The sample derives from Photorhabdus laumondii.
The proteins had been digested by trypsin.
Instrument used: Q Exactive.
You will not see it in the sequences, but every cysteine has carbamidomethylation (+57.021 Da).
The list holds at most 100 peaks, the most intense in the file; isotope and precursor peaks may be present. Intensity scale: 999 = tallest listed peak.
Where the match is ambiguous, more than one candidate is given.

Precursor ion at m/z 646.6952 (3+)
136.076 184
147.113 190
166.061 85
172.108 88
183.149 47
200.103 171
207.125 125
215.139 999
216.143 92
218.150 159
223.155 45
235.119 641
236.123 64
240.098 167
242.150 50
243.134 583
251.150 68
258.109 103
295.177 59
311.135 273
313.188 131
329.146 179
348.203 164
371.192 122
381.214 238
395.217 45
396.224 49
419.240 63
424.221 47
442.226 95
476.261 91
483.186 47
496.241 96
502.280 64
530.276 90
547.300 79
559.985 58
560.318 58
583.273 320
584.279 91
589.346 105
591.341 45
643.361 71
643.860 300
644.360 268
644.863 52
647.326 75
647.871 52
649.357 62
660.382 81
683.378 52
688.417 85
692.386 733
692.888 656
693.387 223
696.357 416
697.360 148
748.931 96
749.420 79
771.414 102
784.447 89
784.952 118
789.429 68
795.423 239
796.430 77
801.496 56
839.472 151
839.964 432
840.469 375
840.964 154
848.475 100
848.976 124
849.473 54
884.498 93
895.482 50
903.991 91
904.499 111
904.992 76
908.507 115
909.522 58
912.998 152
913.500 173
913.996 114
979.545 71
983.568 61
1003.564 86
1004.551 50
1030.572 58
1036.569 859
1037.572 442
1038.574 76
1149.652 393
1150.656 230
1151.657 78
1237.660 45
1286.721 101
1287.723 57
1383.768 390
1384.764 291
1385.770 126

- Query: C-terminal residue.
  That is lysine (K).

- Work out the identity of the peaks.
  y1 147.11 | y2 218.15 | y3 381.21 | y4 496.24 | y5 583.27 | y6 696.36 | y7 795.42 | y8 908.51 | y9 979.55 | y10 1036.57 | y11 1149.65 | y12 1286.72 | y12 2+ 643.86 | y13 1383.77 | y13 2+ 692.39 | y14 2+ 748.93 | y15 2+ 784.45 | y16 2+ 848.48 | y17 2+ 913.00 | b2 243.13 | b3 371.19 | b4 442.23 | b7 789.43 | b7 2+ 395.22 | b10 1030.57 | y13-H2O 2+ 683.38 | y16-H2O 2+ 839.47 | y16-NH3 2+ 839.96 | y17-H2O 2+ 903.99 | b4-H2O 424.22 | b7-H2O 771.41 | b8-H2O 884.50 | a2 215.14 | int(QA-CO) 172.11 | int(QA) 200.10 | int(PH-CO) 207.13 | int(HI-CO) 223.16 | int(PH) 235.12 | int(EQ-H2O) 240.10 | int(IGA) 242.15 | int(HI) 251.15 | int(EQ) 258.11 | int(EQA-H2O) 311.14 | int(QAL) 313.19 | int(EQA) 329.15 | int(LPH) 348.20 | int(ALPH) 419.24 | int(PHIGA) 476.26 | int(PHIGAL) 589.35 | immonium Y 136.08 | a2 13C 216.14 | int(PH) 13C 236.12 | y5 13C 584.28 | y12 2+ 13C 644.36 | y12 2+ 13C2 644.86 | y13 2+ 13C 692.89 | y13 2+ 13C2 693.39 | y6 13C 697.36 | y14 2+ 13C 749.42 | y15 2+ 13C 784.95 | y7 13C 796.43 | y16-NH3 2+ 13C 840.47 | y16-NH3 2+ 13C2 840.96 | y16 2+ 13C 848.98 | y16 2+ 13C2 849.47 | y17-H2O 2+ 13C 904.50 | y17-H2O 2+ 13C2 904.99 | y8 13C 909.52 | y17 2+ 13C 913.50 | y17 2+ 13C2 914.00 | y10 13C 1037.57 | y10 13C2 1038.57 | y11 13C 1150.66 | y11 13C2 1151.66 | y12 13C 1287.72 | y13 13C 1384.76 | y13 13C2 1385.77

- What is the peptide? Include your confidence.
  1) IEQALPHIGALVLSDYAK (prob. 99%)

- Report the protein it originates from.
  Bifunctional protein HldE (hldE, Q7N0C3), residues 137 to 154.